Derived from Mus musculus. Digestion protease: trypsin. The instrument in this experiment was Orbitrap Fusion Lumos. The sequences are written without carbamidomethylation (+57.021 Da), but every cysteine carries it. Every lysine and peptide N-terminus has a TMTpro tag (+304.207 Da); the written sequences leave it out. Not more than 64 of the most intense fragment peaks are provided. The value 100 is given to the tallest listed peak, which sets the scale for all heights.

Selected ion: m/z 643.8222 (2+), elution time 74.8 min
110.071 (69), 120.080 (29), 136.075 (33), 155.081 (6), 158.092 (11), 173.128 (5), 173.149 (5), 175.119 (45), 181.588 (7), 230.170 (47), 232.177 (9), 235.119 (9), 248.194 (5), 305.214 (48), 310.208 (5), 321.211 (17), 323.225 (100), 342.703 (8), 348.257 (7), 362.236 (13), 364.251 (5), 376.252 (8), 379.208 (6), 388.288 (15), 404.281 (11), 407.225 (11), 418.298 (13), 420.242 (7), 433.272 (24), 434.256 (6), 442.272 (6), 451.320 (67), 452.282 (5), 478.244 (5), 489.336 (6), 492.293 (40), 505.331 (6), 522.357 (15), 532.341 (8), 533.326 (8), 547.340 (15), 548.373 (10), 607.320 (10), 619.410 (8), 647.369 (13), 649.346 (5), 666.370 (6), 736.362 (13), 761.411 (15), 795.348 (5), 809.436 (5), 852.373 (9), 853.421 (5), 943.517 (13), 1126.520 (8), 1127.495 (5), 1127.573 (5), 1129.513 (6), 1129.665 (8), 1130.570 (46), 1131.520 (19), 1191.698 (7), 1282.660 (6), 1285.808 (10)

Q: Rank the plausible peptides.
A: MDEDGFLR
ID confidence: 99%
Competing matches: -

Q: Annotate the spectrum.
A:
120.080 F immonium
158.092 y1-NH3
175.119 y1
305.214 cleaved tag
492.293 y4
607.320 y5
736.362 y6
795.348 b4
852.373 b5